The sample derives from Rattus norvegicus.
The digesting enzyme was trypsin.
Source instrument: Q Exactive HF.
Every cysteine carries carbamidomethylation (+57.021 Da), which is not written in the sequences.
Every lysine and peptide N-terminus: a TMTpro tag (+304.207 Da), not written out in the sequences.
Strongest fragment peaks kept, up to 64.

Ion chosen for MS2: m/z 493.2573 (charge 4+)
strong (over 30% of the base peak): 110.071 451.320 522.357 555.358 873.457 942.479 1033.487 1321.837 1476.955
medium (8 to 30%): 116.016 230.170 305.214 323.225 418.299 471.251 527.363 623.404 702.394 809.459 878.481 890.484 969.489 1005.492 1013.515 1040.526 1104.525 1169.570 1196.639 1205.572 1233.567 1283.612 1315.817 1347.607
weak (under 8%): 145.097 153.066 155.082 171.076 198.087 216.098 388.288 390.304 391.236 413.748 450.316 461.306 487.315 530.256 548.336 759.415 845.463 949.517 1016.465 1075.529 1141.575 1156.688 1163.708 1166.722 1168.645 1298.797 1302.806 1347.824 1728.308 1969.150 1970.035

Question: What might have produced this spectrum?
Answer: IHM[Oxidation]GNCAENTAK
Conf.: 0.99

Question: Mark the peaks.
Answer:
mz,ion
451.320,y1
522.357,y2
1033.487,b6
873.457,b5
110.071,imm(H)
555.358,b2
1233.567,b8
1104.525,b7
1005.492,a6
418.299,b1
969.489,b6-CH4SO
305.214,whole tag
1169.570,b8-CH4SO
809.459,b5-CH4SO
1347.607,b9
1283.612,b9-CH4SO
1040.526,b7-CH4SO
527.363,a2
702.394,b3
623.404,y3
1205.572,a8
845.463,a5
759.415,b4
198.087,int. NT-H2O
390.304,a1
216.098,int. NT
1016.465,b6-NH3

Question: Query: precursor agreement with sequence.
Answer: Using the theoretical m/z of 493.2574, one obtains an error of -0.3 ppm.

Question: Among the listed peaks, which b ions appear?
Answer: b1, b2, b3, b4, b5, b6, b7, b8 and b9.

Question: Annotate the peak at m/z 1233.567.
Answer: m/z 1233.567 is identified as b8, representing the first 8 residues (IHMGNCAE), charge 1+.